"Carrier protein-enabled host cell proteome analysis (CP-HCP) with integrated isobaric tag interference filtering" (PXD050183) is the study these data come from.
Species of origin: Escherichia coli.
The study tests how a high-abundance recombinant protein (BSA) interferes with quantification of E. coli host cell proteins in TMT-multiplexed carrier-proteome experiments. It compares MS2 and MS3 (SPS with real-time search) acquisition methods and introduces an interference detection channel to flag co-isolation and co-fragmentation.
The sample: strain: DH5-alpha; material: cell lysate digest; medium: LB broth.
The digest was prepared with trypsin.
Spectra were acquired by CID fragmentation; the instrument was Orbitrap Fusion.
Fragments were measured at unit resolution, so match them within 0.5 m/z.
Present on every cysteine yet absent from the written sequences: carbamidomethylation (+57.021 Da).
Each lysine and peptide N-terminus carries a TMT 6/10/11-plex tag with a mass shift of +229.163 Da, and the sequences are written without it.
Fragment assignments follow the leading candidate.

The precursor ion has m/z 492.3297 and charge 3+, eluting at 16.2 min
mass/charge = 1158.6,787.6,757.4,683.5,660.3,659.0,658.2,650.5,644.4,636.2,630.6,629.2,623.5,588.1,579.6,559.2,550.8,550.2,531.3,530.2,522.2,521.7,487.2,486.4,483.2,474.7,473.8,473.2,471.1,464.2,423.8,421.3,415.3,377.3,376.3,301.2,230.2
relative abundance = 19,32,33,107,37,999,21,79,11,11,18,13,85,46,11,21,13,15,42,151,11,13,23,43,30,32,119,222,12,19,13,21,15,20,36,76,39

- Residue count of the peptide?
  7 residues in total.

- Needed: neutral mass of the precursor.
  The value is 1473.967 Da, the product of (m/z − 1.00728) and 3.

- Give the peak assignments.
  376.3  y1 +K
473.2  y4^2 +VLK
588.1  y6^2 +ND
301.2  b1 +A
530.2  b3 +ND
486.4  precursor-H2O^3
531.3  b3 13C

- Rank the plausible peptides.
  ANDVLKK (99%)

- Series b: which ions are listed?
  b1 and b3.

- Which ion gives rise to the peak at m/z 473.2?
  m/z 473.2 corresponds to y4^2, i.e. the last 4 residues (VLKK), charge 2+.

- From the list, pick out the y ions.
  y1, y4 and y6.

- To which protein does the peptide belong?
  Phosphoribosylaminoimidazole-succinocarboxamide synthase (purC, P0A7D9), residues 158 to 164.